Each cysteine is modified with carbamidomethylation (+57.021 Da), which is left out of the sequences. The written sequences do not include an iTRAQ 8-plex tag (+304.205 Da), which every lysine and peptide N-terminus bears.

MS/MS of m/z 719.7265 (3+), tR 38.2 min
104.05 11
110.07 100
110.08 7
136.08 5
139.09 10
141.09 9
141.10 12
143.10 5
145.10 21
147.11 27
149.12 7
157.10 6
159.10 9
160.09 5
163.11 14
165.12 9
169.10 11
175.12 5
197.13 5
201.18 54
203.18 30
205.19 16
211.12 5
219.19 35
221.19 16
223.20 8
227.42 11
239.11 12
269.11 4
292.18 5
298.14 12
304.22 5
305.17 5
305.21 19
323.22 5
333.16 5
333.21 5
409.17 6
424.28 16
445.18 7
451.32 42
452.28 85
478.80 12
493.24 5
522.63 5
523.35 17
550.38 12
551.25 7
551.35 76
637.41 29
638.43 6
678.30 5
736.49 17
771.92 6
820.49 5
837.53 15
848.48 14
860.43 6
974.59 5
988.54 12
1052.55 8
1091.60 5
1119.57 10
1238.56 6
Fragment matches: 451.32 y(1), 550.38 y(2), 637.41 y(3), 736.49 y(4), 837.53 y(5), 974.59 y(6), 452.28 b(1), 551.35 b(2), 848.48 b(5), 1052.55 b(7), 478.80 y(6)-H2O^2+, 988.54 b(7)-CH4SO, 1119.57 b(8)-CH4SO, 424.28 a(1), 523.35 a(2), 820.49 a(5), 141.10 internal PA-CO, 169.10 internal PA, 197.13 internal VP, 211.12 internal HT-CO, 239.11 internal HT, 269.11 internal MH, 298.14 internal PAE, 445.18 internal PAEM(+15.99), 104.05 Imm-M, 110.07 Imm-H, 305.21 whole tag
Candidate sequences:
1) FVPAEM(+15.99)GMHTVSVK, 0.75
2) FVPAEMGM(+15.99)HTVSVK, 0.25
Species: Capra hircus

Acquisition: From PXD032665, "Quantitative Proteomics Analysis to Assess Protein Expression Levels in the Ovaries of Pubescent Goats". Organism: Capra hircus. Recorded for this sample: strain: Anhui white goat; material: ovary; itraq mix: prepubertal and pubertal ovaries. Peptides were generated by digestion with trypsin. Instrument of acquisition: Q Exactive HF.